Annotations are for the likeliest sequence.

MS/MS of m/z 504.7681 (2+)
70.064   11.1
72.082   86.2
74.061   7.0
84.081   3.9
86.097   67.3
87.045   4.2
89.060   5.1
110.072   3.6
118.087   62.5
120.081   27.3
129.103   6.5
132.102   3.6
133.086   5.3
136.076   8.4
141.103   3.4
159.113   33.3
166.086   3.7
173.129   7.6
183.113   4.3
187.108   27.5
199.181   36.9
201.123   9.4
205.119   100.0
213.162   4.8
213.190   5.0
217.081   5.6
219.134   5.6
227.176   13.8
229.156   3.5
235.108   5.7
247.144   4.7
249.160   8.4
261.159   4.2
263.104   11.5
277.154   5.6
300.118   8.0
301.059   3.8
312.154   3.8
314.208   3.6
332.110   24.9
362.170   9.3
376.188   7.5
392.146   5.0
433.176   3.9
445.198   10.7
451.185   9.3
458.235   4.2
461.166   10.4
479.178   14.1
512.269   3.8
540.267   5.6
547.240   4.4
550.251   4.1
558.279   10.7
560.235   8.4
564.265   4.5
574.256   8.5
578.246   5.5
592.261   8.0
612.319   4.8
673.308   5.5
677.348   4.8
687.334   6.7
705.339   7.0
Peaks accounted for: [(72.08, "V immonium"), (86.10, "L/I immonium"), (118.09, "y1"), (120.08, "F immonium"), (173.13, "int. LS-CO"), (183.11, "int. LS-H2O"), (187.11, "y2-H2O"), (199.18, "a2"), (201.12, "int. LS"), (205.12, "y2"), (217.08, "int. SE"), (227.18, "b2"), (235.11, "int. DF-CO"), (247.14, "int. FV"), (263.10, "int. DF"), (314.21, "b3"), (332.11, "int. SED"), (362.17, "int. DFV"), (392.15, "int. EDF"), (479.18, "int. SEDF"), (540.27, "b5-H2O"), (558.28, "b5"), (687.33, "b6-H2O")]
Assignment: LLSEDFVSV (secure, 99%)
Mods: none
Calculated monoisotopic mass: 1007.5175 Da
Bonds covered: 5 of 8
Source protein: Spermatogenesis-associated protein 20 (SPATA20, Q8TB22)
Residues: 129-137

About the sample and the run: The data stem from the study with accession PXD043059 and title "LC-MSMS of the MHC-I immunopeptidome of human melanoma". Source species: Homo sapiens. Take into account that no protease digestion was applied to these peptides. Instrument | orbitrap.